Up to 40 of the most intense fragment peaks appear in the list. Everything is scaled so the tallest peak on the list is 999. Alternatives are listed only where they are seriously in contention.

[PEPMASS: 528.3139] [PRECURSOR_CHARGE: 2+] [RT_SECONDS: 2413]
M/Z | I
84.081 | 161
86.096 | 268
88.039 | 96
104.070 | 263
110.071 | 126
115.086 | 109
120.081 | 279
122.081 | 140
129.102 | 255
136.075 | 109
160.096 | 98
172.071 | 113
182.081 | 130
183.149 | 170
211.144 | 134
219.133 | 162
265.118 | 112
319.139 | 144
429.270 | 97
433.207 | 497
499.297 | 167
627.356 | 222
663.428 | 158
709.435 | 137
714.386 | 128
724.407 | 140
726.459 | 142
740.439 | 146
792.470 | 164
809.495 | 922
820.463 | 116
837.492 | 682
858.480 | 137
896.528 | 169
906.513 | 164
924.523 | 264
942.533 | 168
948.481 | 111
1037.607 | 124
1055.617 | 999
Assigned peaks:
ion	m/z
y2	219.133
y4	429.270
b4	499.297
b5	627.356
b6	724.407
b7	837.492
b8	924.523
b7-17	820.463
b8-18	906.513
a7	809.495
a8	896.528
precursor	1055.617
imm. K-17	84.081
imm. L/I	86.096
imm. D	88.039
Suggested sequence: RVKDQPLSL
Assignment confidence: very high
Other candidates: none found
Modifications: none; Elemental formula: C46H82N14O14; Protein match: 3'-5' RNA nuclease TATDN2 (TATDN2, Q93075); Position in protein: 738-746; Observed mass: 1054.613 Da; Residues the ladder does not order: R1-D4

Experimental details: Species in the dataset: Homo sapiens and Human immunodeficiency virus 1. Sample conditions: strain: CD4.221-C*12:02; material: B lymphoblastoid cells; treatment: HIV-1 NL4-3 infection; genotype: virus wild type; time: 3 days post infection; extract: HLA class I peptides (W6/32 immunoprecipitation); fraction: even fraction pool. Digestion: none; peptides measured without protease treatment. Spectrometer: Q Exactive HF.